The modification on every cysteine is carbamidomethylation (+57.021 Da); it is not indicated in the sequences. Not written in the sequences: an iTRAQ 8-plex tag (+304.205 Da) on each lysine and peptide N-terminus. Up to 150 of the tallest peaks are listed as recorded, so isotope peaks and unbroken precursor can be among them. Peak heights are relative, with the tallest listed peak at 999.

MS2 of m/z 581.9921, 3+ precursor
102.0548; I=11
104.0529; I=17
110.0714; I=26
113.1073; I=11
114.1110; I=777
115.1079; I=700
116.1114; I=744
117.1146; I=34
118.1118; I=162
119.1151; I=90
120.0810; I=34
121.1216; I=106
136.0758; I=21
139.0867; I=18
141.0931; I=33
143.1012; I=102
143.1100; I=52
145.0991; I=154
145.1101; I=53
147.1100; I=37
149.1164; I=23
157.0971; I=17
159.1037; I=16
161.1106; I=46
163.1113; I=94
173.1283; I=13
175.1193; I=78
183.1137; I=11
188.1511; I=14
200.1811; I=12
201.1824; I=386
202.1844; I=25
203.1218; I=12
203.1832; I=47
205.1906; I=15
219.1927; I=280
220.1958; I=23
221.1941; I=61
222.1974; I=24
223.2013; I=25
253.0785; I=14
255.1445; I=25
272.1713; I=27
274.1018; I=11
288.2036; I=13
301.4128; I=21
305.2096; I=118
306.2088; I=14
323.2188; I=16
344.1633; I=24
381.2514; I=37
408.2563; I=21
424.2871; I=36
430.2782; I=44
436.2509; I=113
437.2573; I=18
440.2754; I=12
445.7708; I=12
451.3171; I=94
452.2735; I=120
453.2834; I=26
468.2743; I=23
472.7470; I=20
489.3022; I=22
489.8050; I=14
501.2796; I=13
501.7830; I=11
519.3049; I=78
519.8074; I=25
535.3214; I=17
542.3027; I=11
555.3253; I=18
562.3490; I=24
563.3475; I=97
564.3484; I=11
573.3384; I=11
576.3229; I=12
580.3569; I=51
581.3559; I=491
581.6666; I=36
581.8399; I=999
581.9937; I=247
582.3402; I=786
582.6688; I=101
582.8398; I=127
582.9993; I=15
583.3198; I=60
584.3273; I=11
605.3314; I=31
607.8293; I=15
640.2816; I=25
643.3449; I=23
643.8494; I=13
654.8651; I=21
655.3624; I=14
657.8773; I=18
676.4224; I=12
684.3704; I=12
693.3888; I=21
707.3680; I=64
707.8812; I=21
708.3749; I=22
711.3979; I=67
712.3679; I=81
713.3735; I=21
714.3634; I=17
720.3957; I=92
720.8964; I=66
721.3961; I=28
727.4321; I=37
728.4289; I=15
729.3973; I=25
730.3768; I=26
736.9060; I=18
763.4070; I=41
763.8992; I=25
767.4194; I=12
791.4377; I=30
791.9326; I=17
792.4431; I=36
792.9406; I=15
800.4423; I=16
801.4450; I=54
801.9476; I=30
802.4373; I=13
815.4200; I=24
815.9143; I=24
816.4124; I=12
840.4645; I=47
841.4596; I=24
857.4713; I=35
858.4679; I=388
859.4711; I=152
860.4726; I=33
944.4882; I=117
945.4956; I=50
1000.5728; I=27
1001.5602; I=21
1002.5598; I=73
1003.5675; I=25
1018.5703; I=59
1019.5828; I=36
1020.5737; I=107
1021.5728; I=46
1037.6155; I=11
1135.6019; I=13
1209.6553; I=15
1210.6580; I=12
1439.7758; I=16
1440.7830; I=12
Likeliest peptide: MVGDFEGKPR (confident)
PTMs: only the fixed ones
Chemical formula: C63[13C]14H126N20[15N]2O21S
Theoretical neutral mass: 1742.9599 Da
Intensity explained: 34%
Bonds covered: 7 of 9
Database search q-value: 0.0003
Matched peaks: 175.1193 y1 +R, 272.1713 y2 +P, 381.2514 y4++ +GK, 445.7708 y5++ +E, 1037.6155 y6 +F, 519.3049 y6++, 1209.6553 y8 +GD, 605.3314 y8++, 654.8651 y9++ +V, 436.2509 b1 +M, 535.3214 b2 +V, 707.3680 b4 +GD, 736.9060 b8++, 255.1445 y2-NH3, 1020.5737 y6-NH3, 1135.6019 y7-NH3, 408.2563 a1, 576.3229 precursor-NH3+++, 581.9937 precursor+++, 102.0548 Imm-E, 104.0529 Imm-M, 113.1073 reporter ion, 114.1110 reporter ion, 115.1079 reporter ion, 116.1114 reporter ion, 117.1146 reporter ion, 118.1118 reporter ion, 119.1151 reporter ion, 121.1216 reporter ion, 437.2573 b1 isotope, 519.8074 y6++ isotope, 655.3624 y9++ isotope, 708.3749 b4 isotope, 1021.5728 y6-NH3 isotope, 1210.6580 y8 isotope

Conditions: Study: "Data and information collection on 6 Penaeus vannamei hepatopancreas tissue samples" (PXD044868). Sample organism: Penaeus vannamei. Recorded for this sample: material: hepatopancreas; treatment: white spot syndrome virus infection; time: 12 h post infection. Proteins were cut into peptides with trypsin. The instrument in this experiment was Q Exactive HF.